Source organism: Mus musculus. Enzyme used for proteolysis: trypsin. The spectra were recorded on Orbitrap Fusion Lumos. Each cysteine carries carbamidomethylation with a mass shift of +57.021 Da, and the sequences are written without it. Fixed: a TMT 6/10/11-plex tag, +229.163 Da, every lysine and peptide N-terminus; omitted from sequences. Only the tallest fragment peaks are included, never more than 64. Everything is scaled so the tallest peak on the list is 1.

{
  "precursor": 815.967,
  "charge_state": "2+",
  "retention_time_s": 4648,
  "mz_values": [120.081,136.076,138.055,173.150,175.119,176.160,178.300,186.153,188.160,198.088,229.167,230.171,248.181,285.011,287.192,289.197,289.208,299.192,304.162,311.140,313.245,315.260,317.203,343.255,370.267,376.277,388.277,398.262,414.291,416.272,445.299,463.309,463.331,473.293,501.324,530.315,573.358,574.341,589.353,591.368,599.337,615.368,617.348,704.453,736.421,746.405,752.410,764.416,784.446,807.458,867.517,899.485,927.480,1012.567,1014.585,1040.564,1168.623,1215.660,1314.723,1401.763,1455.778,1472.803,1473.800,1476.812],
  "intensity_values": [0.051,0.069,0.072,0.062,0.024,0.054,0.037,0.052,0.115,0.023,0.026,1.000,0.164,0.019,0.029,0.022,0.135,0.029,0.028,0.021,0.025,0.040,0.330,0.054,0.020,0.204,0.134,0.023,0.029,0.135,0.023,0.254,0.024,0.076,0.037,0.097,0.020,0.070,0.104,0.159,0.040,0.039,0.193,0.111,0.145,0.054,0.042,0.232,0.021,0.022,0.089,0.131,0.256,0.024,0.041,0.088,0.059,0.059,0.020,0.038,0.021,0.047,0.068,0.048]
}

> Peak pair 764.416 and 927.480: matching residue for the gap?
Observed 163.064, residue mass 163.063, matched to tyrosine (Y).

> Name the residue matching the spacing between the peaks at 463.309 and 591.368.
For a gap of 128.059, the match is glutamine (Q), with residue mass 128.059.

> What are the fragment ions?
120.081 imm. F, 136.076 imm. Y, 230.171 tag ion, 289.208 a1, 311.140 int. FY, 317.203 b1, 376.277 y1, 388.277 a2, 398.262 b2-H2O, 416.272 b2, 445.299 a3, 463.309 y2, 473.293 b3, 530.315 b4, 573.358 y3-H2O, 574.341 y3-NH3, 589.353 a5, 591.368 y3, 599.337 b5-H2O, 617.348 b5, 704.453 y4, 736.421 a6, 746.405 b6-H2O, 764.416 b6, 807.458 precursor-NH3^2+, 867.517 y5, 899.485 a7, 927.480 b7, 1012.567 a8, 1014.585 y6, 1040.564 b8, 1168.623 b9, 1215.660 y9, 1314.723 y10

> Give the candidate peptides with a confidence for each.
SVGGSFYLQSK 0.99

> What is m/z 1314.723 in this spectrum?
You are looking at y10 at m/z 1314.723, which corresponds to the last 10 residues (VGGSFYLQSK), charge 1+.